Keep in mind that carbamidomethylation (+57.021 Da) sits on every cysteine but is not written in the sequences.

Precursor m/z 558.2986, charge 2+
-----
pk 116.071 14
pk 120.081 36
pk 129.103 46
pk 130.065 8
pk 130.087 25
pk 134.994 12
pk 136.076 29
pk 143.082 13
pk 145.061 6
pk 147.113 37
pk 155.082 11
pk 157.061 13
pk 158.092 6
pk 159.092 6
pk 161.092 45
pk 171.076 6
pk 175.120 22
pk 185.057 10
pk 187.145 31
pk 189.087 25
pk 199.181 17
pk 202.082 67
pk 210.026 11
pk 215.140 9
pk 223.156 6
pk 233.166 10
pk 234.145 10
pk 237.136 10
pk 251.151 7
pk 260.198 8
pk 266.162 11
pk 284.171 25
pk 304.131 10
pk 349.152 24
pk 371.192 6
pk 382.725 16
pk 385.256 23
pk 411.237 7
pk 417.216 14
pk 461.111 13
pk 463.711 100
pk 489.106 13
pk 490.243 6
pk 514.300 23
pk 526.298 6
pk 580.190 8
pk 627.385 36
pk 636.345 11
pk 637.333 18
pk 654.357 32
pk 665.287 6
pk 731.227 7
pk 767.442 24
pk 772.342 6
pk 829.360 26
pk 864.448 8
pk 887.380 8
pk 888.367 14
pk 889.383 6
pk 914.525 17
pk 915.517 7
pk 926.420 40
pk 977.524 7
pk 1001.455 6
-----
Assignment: SNFIQEIHK
Match probability: 0.99
Elemental formula: C50H78N14O15
Theoretical neutral mass: 1114.5771 Da
Intensity explained: 33%
Backbone bonds with an ion: 6 of 8
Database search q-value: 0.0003
Fragment assignments:
-----
pk 116.071 14 [none]
pk 120.081 36 [Imm-F]
pk 129.103 46 [y1-H2O]
pk 130.065 8 [none]
pk 130.087 25 [y1-NH3]
pk 134.994 12 [none]
pk 136.076 29 [none]
pk 143.082 13 [none]
pk 145.061 6 [none]
pk 147.113 37 [y1]
pk 155.082 11 [none]
pk 157.061 13 [none]
pk 158.092 6 [none]
pk 159.092 6 [none]
pk 161.092 45 [none]
pk 171.076 6 [none]
pk 175.120 22 [none]
pk 185.057 10 [b2-NH3]
pk 187.145 31 [none]
pk 189.087 25 [none]
pk 199.181 17 [none]
pk 202.082 67 [b2]
pk 210.026 11 [none]
pk 215.140 9 [none]
pk 223.156 6 [none]
pk 233.166 10 [none]
pk 234.145 10 [none]
pk 237.136 10 [none]
pk 251.151 7 [none]
pk 260.198 8 [none]
pk 266.162 11 [y2-H2O]
pk 284.171 25 [y2]
pk 304.131 10 [none]
pk 349.152 24 [b3]
pk 371.192 6 [int. IQE]
pk 382.725 16 [none]
pk 385.256 23 [none]
pk 411.237 7 [none]
pk 417.216 14 [none]
pk 461.111 13 [none]
pk 463.711 100 [none]
pk 489.106 13 [none]
pk 490.243 6 [none]
pk 514.300 23 [none]
pk 526.298 6 [y4]
pk 580.190 8 [none]
pk 627.385 36 [none]
pk 636.345 11 [y5-H2O]
pk 637.333 18 [y5-NH3]
pk 654.357 32 [y5]
pk 665.287 6 [none]
pk 731.227 7 [none]
pk 767.442 24 [y6]
pk 772.342 6 [none]
pk 829.360 26 [none]
pk 864.448 8 [none]
pk 887.380 8 [none]
pk 888.367 14 [none]
pk 889.383 6 [none]
pk 914.525 17 [none]
pk 915.517 7 [none]
pk 926.420 40 [none]
pk 977.524 7 [none]
pk 1001.455 6 [none]
-----

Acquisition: Sample details: organism: Plasmodium falciparum; strain: NF54; extract: streptavidin pull-down of biotinylated proteins; method: nanoLC-MS/MS Orbitrap Exploris 480 DDA positive mode. The proteins were cleaved with trypsin. Note that fragmentation was by HCD.